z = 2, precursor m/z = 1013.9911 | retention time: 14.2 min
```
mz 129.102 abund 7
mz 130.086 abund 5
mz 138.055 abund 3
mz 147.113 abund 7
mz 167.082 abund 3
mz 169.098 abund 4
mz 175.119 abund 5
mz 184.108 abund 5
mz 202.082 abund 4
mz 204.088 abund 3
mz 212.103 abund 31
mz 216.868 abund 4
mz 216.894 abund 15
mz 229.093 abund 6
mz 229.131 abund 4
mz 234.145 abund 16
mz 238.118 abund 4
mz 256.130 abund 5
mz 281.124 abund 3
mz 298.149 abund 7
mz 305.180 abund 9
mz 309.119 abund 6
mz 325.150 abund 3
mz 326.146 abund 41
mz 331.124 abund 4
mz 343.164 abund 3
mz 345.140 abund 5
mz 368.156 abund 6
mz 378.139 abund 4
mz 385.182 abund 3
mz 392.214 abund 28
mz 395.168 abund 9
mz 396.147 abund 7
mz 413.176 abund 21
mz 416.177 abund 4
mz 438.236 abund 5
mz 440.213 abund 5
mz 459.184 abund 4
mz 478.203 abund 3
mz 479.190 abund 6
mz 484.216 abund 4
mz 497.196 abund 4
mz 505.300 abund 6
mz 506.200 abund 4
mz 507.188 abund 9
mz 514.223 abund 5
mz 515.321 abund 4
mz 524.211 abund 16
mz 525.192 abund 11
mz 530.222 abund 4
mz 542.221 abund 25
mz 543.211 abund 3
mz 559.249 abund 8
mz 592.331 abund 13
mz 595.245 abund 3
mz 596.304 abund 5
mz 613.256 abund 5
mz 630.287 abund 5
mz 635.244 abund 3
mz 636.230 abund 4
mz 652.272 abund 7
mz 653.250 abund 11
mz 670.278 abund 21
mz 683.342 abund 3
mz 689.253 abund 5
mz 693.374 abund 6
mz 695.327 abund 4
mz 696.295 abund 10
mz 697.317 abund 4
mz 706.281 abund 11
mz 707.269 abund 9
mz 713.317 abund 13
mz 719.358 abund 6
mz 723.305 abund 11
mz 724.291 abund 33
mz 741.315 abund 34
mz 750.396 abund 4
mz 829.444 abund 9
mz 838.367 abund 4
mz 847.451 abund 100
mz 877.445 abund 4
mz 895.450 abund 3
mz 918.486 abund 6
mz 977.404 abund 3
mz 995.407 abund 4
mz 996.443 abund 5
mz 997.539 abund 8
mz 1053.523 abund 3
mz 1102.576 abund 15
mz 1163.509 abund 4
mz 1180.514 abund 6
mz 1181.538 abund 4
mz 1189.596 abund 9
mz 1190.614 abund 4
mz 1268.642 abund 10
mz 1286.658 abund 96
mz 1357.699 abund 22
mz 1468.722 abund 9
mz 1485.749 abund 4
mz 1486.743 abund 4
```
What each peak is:
* 129.102 = y1-18
* 130.086 = y1-17
* 147.113 = y1
* 169.098 = int AP
* 184.108 = a2
* 202.082 = int NS
* 212.103 = b2
* 229.093 = int NN
* 234.145 = y2
* 238.118 = int APS-18
* 256.130 = int APS
* 298.149 = a3
* 305.180 = y3
* 309.119 = b3-17
* 326.146 = b3
* 331.124 = int NSE
* 345.140 = int SEQ
* 385.182 = a4
* 392.214 = y4
* 395.168 = b4-18
* 396.147 = b4-17
* 413.176 = b4
* 416.177 = int SEQA
* 440.213 = int PSSPA
* 459.184 = int NSEQ
* 505.300 = y5
* 514.223 = a5
* 524.211 = b5-18
* 525.192 = b5-17
* 542.221 = b5
* 592.331 = y6
* 652.272 = b6-18
* 653.250 = b6-17
* 670.278 = b6
* 693.374 = y7
* 713.317 = a7
* 723.305 = b7-18
* 724.291 = b7-17
* 741.315 = b7
* 750.396 = y8
* 829.444 = y9-18
* 838.367 = b8
* 847.451 = y9
* 918.486 = y10
* 995.407 = b10-17
* 997.539 = y11-18
* 1102.576 = y12
* 1163.509 = b12-17
* 1180.514 = b12
* 1189.596 = y13
* 1268.642 = y14-18
* 1286.658 = y14
* 1357.699 = y15
* 1468.722 = y16-17
* 1485.749 = y16
* 1486.743 = y16 13C
Putative peptide: PNNSEQAPSSPAPGTSLSASK (confidence 99%)
Modified residues: none; Calculated monoisotopic mass: 2025.9603 Da; Matched intensity: 78%; Cleavages seen: 18 of 20; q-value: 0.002; Protein's organism: Mus musculus; Order taken from the database: P1-N2, S10-P11

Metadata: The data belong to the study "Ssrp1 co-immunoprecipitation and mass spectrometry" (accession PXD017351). organism=Mus musculus. The study asks how the histone H2A/H2B chaperone FACT silences endogenous retroviruses in mouse embryonic stem cells. To find Ssrp1 interaction partners, HA-tagged Ssrp1 was immunoprecipitated from mouse embryonic stem cells and compared with cells expressing the HA tag alone. Sample details: strain: E14 embryonic stem cells; material: cells; treatment: control: 3HA tag only (empty pCAG-3HA); extract: anti-HA immunoprecipitation. Enzyme: trypsin. Fragmentation by HCD; spectra measured on Q Exactive.